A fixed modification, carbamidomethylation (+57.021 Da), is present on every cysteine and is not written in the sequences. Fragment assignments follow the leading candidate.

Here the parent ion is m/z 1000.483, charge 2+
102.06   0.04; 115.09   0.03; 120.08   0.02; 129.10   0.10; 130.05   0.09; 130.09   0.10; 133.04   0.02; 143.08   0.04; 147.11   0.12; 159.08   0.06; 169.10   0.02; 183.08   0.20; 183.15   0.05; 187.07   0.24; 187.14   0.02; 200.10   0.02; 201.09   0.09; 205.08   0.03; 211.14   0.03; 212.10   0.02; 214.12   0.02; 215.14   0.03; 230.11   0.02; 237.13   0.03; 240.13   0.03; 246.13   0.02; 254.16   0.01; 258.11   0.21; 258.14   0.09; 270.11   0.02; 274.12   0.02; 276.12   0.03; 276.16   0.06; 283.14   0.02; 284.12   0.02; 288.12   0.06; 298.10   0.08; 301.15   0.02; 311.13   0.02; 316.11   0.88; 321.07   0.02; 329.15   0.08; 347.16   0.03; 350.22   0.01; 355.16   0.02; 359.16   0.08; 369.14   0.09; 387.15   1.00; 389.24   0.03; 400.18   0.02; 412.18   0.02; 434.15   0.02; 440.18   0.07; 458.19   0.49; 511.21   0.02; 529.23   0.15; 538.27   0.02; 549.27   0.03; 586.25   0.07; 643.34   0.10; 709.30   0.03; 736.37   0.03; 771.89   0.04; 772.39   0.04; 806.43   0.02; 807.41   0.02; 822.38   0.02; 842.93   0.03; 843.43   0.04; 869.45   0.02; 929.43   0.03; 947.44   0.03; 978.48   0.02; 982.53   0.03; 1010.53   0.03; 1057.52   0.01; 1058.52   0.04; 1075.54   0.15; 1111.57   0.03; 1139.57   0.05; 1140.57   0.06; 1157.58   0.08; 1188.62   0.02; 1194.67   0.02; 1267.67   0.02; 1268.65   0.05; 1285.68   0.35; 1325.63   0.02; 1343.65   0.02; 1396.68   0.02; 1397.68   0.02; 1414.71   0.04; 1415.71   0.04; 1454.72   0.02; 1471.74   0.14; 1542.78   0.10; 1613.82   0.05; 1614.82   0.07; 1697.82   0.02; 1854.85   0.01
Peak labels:
  147.11 y1
  276.16 y2
  389.24 y3
  549.27 y4
  709.30 y5
  822.38 y6
  978.48 y7
  1075.54 y8
  1188.62 y9
  1285.68 y10
  643.34 y10^2
  1414.71 y11
  1471.74 y12
  736.37 y12^2
  1542.78 y13
  771.89 y13^2
  1613.82 y14
  807.41 y14^2
  842.93 y15^2
  130.05 b1
  201.09 b2
  316.11 b3
  387.15 b4
  458.19 b5
  529.23 b6
  586.25 b7
  129.10 y1-H2O
  130.09 y1-NH3
  258.14 y2-H2O
  1057.52 y8-H2O
  1058.52 y8-NH3
  1267.67 y10-H2O
  1268.65 y10-NH3
  1397.68 y11-NH3
  1454.72 y12-NH3
  183.08 b2-H2O
  298.10 b3-H2O
  369.14 b4-H2O
  440.18 b5-H2O
  511.21 b6-H2O
  102.06 a1
  288.12 a3
  359.16 a4
  115.09 internal AA-CO
  143.08 internal AA
  159.08 internal AD-CO
  183.15 internal PL-CO
  187.07 internal AD
  200.10 internal AAG
  211.14 internal PL
  214.12 internal AAA
  246.13 internal LC-CO
  254.16 internal PR
  258.11 internal ADA
  274.12 internal LC
  284.12 internal GEP
  321.07 internal CC
  329.15 internal ADAA
  355.16 internal AGEP
  434.15 internal LCC
  133.04 imm. C(cam)
  772.39 y13^2 M+1
  843.43 y15^2 M+1
  1415.71 y11 M+1
  1614.82 y14 M+1
Proposed peptides:
1. (ac)-SADAAAGEPLPRLCCLEK [0.99]
Chemical formula: C83H138N24O29S2
Matched intensity: 87%
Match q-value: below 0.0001
Residues the ladder does not order: none

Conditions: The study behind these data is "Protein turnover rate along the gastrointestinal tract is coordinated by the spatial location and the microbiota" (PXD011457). Organism(s): Mus musculus. Protease for the digest: trypsin. The technique used to fragment the peptides was HCD.